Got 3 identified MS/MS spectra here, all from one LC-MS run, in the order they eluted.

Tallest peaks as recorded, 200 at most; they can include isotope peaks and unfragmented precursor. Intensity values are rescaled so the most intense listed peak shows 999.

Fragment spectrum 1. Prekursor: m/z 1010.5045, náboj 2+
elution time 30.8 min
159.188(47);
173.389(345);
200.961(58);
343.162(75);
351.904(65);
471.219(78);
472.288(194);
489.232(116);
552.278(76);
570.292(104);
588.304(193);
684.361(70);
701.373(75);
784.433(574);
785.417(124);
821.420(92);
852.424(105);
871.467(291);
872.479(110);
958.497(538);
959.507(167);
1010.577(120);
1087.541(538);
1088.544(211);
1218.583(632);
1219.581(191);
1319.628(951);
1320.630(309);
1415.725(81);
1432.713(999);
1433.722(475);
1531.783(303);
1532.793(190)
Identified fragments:
- b(4)-H2O, 343.162
- b(5)-H2O, 471.219
- y(4), 472.288
- b(5), 489.232
- b(6)-H2O, 570.292
- b(6), 588.304
- b(7)-NH3, 684.361
- y(7), 784.433
- y(15)-H2O²⁺, 821.420
- y(8), 871.467
- y(9), 958.497
- y(9) isotope, 959.507
- y(10), 1087.541
- y(10) isotope, 1088.544
- y(11), 1218.583
- y(11) isotope, 1219.581
- y(12), 1319.628
- y(12) isotope, 1320.630
- y(13), 1432.713
- y(13) isotope, 1433.722
- y(14), 1531.783
- y(14) isotope, 1532.793
Peptide: TSTAQVLTMESSPTNPISR 99%
Matched intensity: 86%
Cleavages seen: 9 of 18
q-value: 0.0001
Species: Ferrimicrobium acidiphilum
Precursor neutral mass: 2018.994 Da
Residues whose order the peaks leave open: T1-Q5, P13-N15, P16-R19

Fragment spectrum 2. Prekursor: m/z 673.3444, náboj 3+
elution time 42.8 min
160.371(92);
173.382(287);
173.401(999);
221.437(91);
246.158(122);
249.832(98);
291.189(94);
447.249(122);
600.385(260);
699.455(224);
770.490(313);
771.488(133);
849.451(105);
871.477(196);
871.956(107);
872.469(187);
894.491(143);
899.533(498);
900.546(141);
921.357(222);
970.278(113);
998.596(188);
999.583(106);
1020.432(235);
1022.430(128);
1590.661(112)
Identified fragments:
- y(2), 246.158
- y(5), 600.385
- y(6), 699.455
- y(7), 770.490
- y(7) isotope, 771.488
- y(8), 899.533
- b(8), 921.357
- y(9), 998.596
- b(9), 1020.432
Peptide: YDQVGDDQVVEAVQLLAR 90%
Matched intensity: 41%
Cleavages seen: 7 of 17
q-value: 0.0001
Species: Ferrimicrobium acidiphilum
Precursor neutral mass: 2017.011 Da
Residues whose order the peaks leave open: Y1-Q8, Q14-L16, A17-R18

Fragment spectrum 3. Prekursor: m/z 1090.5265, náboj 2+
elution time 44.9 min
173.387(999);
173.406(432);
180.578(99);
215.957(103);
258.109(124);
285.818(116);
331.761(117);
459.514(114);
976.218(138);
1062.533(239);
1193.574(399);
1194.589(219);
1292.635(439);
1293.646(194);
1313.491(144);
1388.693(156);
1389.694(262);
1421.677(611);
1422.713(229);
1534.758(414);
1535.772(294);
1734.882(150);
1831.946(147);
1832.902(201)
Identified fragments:
- y(10), 1062.533
- y(11), 1193.574
- y(12), 1292.635
- y(12) isotope, 1293.646
- y(13), 1421.677
- y(14), 1534.758
- y(14) isotope, 1535.772
- y(16), 1734.882
- y(17), 1831.946
Peptide: SC[Carbamidomethyl]TPSLLEVMDDTTLAAVEK 90%
Matched intensity: 46%
Cleavages seen: 7 of 19
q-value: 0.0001
Species: Ferrimicrobium acidiphilum
Precursor neutral mass: 2179.038 Da
Residues whose order the peaks leave open: S1-T3, S5-L6, D11-K20

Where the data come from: Source organism: Ferrimicrobium acidiphilum DSM 19497. The study asks which respiratory proteins let the acidophilic actinobacterium Ferrimicrobium acidiphilum oxidise extracellular ferrous iron, combining in situ absorbance kinetics on intact cells with genomic and proteomic analysis. For the proteome, a single cell pellet was digested and fractionated offline into 12 fractions, each analysed by LC-MS/MS. The sample: run type: fraction series; strain: DSM 19497; material: cells; fraction: basic reverse phase fraction 09. Peptides were generated by digestion with trypsin. Fragment spectra were generated by HCD and measured on Orbitrap Fusion.